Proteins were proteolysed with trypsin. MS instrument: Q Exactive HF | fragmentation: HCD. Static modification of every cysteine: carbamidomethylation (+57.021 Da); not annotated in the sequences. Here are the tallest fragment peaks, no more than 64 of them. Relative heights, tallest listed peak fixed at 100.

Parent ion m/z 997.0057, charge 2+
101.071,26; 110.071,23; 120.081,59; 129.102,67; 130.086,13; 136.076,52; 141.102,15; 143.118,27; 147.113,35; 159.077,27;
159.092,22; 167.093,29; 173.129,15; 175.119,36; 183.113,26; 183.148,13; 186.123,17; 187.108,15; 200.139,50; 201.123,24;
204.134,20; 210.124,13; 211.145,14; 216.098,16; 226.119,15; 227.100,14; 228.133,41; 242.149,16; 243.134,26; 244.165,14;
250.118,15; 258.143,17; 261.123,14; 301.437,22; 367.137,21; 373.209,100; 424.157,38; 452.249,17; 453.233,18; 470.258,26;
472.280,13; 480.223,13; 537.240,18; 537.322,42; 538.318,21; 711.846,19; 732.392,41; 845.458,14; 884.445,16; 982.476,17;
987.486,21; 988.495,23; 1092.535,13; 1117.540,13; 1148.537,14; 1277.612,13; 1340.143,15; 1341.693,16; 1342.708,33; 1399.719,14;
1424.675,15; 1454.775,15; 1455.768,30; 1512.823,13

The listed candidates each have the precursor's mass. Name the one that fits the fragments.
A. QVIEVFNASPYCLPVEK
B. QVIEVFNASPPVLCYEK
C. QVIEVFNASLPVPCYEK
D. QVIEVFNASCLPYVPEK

Option: D; peptide: QVIEVFNASCLPYVPEK.

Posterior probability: 0.99
Peaks accounted for:
ion	m/z
y3	373.209
y1-H2O	129.102
imm F	120.081
imm Y	136.076
a2	200.139
b2	228.133
y6	732.392
y1	147.113
internal AS	159.077
internal IE	243.134
b4	470.258
a1	101.071
b9	988.495
y8-H2O	987.486
b4-NH3	453.233
b4-H2O	452.249
y2-H2O	258.143
b8-NH3	884.445
y12	1424.675
internal PY	261.123
internal LP	211.145
internal PE	227.100
b10	1148.537
internal LP-CO	183.148
y11	1277.612
y4	472.280
y9	1092.535
b2-H2O	210.124
y1-NH3	130.086